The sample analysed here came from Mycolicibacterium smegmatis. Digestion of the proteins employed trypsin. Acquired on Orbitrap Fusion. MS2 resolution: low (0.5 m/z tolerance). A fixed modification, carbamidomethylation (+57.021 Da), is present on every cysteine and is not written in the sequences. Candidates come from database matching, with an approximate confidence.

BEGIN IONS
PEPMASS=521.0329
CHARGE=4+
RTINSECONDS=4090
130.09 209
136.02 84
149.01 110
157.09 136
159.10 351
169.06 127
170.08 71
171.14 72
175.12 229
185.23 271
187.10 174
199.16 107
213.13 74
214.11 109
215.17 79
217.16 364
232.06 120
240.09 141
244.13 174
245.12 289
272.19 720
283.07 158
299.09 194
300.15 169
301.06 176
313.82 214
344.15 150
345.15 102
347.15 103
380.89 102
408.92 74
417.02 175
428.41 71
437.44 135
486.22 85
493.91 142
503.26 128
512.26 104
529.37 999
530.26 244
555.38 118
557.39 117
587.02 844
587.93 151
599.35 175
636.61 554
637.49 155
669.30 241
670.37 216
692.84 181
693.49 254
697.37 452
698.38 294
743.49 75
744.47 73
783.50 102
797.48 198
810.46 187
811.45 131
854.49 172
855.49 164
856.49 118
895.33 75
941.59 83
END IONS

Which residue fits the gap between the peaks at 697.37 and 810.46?
Subtraction gives 113.09, which matches the residue mass of leucine or isoleucine (L/I) (113.08).

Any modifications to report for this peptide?
None to report.

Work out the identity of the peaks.
529.37 = b_5 or y_10++, 587.02 = y_11++, 636.61 = y_12++, 697.37 = b_7, 175.12 = y_1, 313.82 = b_6++, 810.46 = b_8, 692.84 = y_13++, 493.91 = y_9++, 437.44 = y_8++, 503.26 = y_4, 380.89 = y_7++, 486.22 = y_14+++ or y_4-NH3, 743.49 = y_7-NH3

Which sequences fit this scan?
ARGEDPALVDALLAADTARR
Confidence: near certain

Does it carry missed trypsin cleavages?
The sequence shows 2: after R2 and R19.